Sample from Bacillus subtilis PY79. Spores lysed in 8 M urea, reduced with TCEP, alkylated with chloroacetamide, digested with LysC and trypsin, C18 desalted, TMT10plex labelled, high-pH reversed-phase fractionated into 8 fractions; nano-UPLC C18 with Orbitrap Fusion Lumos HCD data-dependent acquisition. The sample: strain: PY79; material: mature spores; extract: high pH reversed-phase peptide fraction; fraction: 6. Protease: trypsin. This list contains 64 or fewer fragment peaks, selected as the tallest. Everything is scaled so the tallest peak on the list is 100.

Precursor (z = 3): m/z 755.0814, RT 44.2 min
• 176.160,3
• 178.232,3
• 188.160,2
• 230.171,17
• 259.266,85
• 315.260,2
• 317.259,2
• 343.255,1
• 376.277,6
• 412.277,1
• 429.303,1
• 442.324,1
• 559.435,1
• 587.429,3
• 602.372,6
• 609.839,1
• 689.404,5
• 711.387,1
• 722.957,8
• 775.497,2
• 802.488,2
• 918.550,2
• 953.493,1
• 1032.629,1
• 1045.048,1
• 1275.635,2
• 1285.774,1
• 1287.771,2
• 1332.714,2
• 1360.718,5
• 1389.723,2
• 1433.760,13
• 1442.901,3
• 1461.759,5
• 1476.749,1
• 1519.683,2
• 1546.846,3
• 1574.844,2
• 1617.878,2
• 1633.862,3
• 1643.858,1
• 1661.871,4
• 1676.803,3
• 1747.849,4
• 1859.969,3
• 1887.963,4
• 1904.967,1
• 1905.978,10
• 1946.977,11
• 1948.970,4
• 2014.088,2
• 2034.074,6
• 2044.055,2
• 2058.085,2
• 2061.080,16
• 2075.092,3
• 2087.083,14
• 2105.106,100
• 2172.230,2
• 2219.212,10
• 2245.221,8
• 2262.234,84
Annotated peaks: nothing assigned
Best hit: not identified